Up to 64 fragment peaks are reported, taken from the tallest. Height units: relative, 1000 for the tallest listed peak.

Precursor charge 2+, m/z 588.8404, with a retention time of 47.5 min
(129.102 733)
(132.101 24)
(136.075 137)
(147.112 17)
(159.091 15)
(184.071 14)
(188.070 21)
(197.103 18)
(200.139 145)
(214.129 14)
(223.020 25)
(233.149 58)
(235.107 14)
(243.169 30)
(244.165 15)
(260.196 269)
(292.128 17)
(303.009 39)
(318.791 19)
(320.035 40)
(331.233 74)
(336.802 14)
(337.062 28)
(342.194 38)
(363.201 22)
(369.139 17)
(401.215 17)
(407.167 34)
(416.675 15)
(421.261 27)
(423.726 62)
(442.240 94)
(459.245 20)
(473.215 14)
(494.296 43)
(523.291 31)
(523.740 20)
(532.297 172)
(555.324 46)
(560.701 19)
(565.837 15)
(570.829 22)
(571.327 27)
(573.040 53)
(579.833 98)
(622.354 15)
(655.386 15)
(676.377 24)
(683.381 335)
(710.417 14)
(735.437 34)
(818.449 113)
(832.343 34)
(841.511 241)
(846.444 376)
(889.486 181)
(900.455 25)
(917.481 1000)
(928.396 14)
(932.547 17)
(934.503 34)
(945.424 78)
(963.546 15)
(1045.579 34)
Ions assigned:
  132.101 y1
  136.075 imm. Y
  197.103 b2-NH3
  200.139 int AK
  214.129 b2
  235.107 int YA
  243.169 y2-NH3
  260.196 y2
  292.128 int QY
  331.233 y3
  342.194 b6^2
  363.201 int YAK
  423.726 b7^2
  442.240 b4
  459.245 b8^2
  494.296 y4
  523.291 b9^2
  555.324 b5
  579.833 parent-H2O^2
  622.354 y5
  655.386 a6
  683.381 b6
  735.437 y6
  818.449 a7
  846.444 b7
  889.486 a8
  900.455 b8-NH3
  917.481 b8
  963.546 y8
  1045.579 b9
Possible peptides:
1) GRLDLQYAKL (confident, 99%)
Formula: C53H89N15O15 | Explained intensity: 63% | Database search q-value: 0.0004 | Precursor neutral mass: 1175.666 Da | Residues whose order the peaks leave open: G1-R2, L3-D4

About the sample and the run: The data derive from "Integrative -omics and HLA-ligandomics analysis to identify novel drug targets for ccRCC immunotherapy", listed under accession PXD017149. Sample: Homo sapiens. Undigested sample; no protease applied. Tandem mass spectra were obtained on LTQ Orbitrap by means of HCD fragmentation.